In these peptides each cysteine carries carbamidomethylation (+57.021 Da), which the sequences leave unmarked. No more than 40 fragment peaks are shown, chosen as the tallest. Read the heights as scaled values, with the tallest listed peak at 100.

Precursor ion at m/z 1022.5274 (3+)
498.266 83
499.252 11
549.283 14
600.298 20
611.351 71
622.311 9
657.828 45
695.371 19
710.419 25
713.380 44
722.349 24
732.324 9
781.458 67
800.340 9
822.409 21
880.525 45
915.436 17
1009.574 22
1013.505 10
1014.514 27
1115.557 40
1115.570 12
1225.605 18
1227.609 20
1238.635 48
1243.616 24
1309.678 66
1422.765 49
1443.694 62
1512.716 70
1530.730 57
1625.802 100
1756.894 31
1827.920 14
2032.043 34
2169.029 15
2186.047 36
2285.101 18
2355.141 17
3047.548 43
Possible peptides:
#1 TGPAATTLSDVTQAESLIADNEVAVIGFFK [0.99]
Modifications: none
Formula: C136H217N33O47
Cleavages seen: 18 of 29
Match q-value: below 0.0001
Order not fixed by the main ion series: T1-T6, S9-D10, A14-E15, D20-N21, G27-K30
Marked peaks: [(498.266, "y4"), (499.252, "b6"), (600.298, "b7"), (611.351, "y5"), (695.371, "b8-H2O"), (710.419, "y6"), (713.380, "b8"), (781.458, "y7"), (880.525, "y8"), (915.436, "b10"), (1009.574, "y9"), (1014.514, "b11"), (1115.557, "b12"), (1225.605, "b13-H2O"), (1238.635, "y11"), (1243.616, "b13"), (1309.678, "y12"), (1422.765, "y13"), (1443.694, "b15"), (1512.716, "b16-H2O"), (1530.730, "b16"), (1625.802, "b17-H2O"), (1756.894, "b18"), (1827.920, "b19"), (2169.029, "b22-NH3"), (2186.047, "b22"), (2285.101, "b23")]

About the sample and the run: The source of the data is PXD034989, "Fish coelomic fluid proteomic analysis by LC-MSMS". Protease for the digest: trypsin. The experiment used timsTOF Pro as its mass spectrometer.